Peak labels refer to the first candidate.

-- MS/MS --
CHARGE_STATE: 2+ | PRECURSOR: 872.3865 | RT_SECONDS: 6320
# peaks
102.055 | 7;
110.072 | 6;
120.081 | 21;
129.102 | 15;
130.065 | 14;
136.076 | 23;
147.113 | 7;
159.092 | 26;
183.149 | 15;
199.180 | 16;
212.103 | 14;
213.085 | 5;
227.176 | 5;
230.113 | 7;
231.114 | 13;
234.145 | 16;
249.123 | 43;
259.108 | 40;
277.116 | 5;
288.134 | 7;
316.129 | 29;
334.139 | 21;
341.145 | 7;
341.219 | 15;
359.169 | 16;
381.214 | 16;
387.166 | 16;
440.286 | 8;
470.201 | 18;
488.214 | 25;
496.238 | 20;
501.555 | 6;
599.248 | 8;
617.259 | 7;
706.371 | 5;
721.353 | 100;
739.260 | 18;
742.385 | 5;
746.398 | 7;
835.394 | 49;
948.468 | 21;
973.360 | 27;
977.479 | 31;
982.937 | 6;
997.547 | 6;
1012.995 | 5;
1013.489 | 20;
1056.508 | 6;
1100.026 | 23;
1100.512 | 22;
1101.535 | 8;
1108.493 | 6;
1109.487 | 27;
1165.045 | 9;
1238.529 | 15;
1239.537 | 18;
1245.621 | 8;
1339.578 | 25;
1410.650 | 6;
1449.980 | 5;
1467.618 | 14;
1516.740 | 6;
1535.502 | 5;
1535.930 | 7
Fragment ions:
- 102.055: a(1)
- 120.081: imm. F
- 129.102: y(1)-H2O
- 147.113: y(1)
- 212.103: internal GAT-H2O
- 213.085: internal N[+0.9840]P
- 230.113: internal GAT
- 234.145: y(2)
- 249.123: a(2)
- 259.108: b(2)-H2O
- 277.116: b(2)
- 316.129: b(3)-H2O
- 334.139: b(3)
- 341.145: internal N[+0.9840]PQ
- 381.214: y(3)
- 387.166: b(4)-H2O
- 488.214: b(5)-H2O
- 496.238: y(4)
- 617.259: b(6)-H2O
- 721.353: y(6)
- 1109.487: y(9)
- 1238.529: y(10)
- 1239.537: y(10) 13C
- 1339.578: y(11)
- 1467.618: y(13)
Leading candidate: EFGATEC[+57.0215]IN[+0.9840]PQDFSK - tentative, 60%; alternatively EFGATEC[+57.0215]INPQDFSK selected as M+1 - doubtful, 30%
Observed mass: 1742.758 Da

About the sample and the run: Material from Homo sapiens was analysed. The sample: method: Q Exactive, LC-MS/MS. Digestion was done with trypsin. Precursor fragmentation: HCD.